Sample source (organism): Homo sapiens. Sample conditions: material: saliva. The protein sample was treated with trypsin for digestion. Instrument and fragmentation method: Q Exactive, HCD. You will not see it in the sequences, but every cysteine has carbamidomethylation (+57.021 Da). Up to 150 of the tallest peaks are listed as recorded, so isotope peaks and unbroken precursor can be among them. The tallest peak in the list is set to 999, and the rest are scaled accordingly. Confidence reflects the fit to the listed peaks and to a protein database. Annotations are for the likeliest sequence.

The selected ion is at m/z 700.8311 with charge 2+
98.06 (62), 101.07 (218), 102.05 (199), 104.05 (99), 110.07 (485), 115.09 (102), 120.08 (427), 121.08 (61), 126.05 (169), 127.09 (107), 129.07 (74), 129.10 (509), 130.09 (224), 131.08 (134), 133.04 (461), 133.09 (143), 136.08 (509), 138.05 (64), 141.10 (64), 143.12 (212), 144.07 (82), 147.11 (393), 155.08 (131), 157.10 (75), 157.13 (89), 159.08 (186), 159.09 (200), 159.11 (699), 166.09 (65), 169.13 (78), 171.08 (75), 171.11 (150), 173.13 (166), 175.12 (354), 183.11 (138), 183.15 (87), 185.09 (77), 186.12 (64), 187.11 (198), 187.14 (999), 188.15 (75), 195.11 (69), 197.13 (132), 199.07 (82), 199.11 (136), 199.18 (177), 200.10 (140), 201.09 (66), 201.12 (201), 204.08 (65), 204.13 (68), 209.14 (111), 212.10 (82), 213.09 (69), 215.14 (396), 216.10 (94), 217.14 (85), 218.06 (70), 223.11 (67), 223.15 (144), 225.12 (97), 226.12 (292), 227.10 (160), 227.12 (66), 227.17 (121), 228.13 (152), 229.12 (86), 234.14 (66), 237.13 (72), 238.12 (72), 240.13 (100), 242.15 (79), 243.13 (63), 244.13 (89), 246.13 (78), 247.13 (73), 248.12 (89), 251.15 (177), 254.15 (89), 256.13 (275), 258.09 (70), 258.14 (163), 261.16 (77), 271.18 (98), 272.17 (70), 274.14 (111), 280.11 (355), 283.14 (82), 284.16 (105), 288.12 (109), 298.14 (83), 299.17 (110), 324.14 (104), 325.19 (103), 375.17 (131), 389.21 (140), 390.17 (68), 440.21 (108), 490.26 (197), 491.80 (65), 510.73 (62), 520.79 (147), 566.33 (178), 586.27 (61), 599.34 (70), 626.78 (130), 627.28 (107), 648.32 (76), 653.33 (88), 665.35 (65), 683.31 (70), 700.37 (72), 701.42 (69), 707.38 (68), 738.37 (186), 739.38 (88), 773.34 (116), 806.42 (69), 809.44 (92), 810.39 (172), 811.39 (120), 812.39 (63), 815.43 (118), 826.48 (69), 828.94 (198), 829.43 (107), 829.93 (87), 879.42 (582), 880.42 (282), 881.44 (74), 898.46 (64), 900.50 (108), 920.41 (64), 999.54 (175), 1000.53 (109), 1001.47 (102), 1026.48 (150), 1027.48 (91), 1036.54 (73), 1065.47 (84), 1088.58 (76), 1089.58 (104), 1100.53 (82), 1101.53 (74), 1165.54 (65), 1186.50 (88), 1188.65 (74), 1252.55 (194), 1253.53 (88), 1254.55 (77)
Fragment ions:
147.11,y1 +K
261.16,y2 +N
389.21,y4 +GA
490.26,y5 +T
653.33,y6 +Y
879.42,y8 +PE
440.21,y8++
1026.48,y9 +F
215.14,b2 +TI
375.17,b3 +C
129.10,y1-H2O
130.09,y1-NH3
244.13,y2-NH3
197.13,b2-H2O
187.14,a2
390.17,internal PEY
102.05,imm. E
120.08,imm. F
133.04,imm. C(cam)
136.08,imm. Y
121.08,imm. F isotope
188.15,a2 isotope
880.42,y8 isotope
1027.48,y9 isotope
Top hit: TICFPEYTGANK
ID confidence: near certain, 99%
Molecular formula: C62H93N15O20S
Calculated monoisotopic mass: 1399.6442 Da
Error: +2.5 ppm
Bonds covered: 8 of 11
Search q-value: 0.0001
Protein match: Guanine nucleotide-binding protein G(i) subunit alpha-2 (GNAI2, P04899)
Organism: Homo sapiens